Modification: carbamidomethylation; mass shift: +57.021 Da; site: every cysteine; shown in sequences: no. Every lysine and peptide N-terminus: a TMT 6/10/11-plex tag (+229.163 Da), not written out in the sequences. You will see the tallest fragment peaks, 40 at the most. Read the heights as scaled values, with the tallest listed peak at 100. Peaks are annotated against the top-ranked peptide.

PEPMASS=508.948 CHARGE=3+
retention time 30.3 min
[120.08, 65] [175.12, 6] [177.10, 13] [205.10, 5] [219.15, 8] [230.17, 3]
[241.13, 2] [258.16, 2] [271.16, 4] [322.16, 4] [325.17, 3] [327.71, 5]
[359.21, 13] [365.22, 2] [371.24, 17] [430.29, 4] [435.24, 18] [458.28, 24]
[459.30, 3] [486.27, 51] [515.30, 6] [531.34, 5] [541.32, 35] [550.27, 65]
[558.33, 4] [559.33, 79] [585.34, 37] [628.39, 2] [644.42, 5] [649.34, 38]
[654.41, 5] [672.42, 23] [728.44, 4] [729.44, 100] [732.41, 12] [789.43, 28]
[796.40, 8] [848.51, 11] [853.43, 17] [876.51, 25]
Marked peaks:
m/z 175.12: y1 +R
m/z 322.16: y2 +M[Oxidation]
m/z 435.24: y3 +L
m/z 550.27: y4 +D
m/z 649.34: y5 +V
m/z 325.17: y5^2
m/z 796.40: y6 +F
m/z 853.43: y7 +G
m/z 359.21: b1 +E
m/z 458.28: b2 +V
m/z 559.33: b3 +T
m/z 672.42: b4 +L
m/z 729.44: b5 +G
m/z 876.51: b6 +F
m/z 258.16: y2-64
m/z 371.24: y3-64
m/z 486.27: y4-64
m/z 585.34: y5-64
m/z 732.41: y6-64
m/z 789.43: y7-64
m/z 541.32: b3-18
m/z 654.41: b4-18
m/z 430.29: a2
m/z 531.34: a3
m/z 644.42: a4
m/z 848.51: a6
m/z 177.10: int. GF-28
m/z 205.10: int. GF
m/z 120.08: imm F
m/z 230.17: cleaved tag
Candidate: EVTLGFVDLM[Oxidation]R
How sure: 0.99
Modified residues: oxidation on M10 | Calculated mass: 1523.8221 Da | Matched intensity: 95% | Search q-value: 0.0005 | Order not shown by the fragments: none

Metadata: Organism(s): Chlamydomonas reinhardtii. Sample conditions: material: extracellular vesicles from culture medium. Proteolysis was carried out with trypsin. Instrument used: Orbitrap Fusion. Fragmentation used: HCD.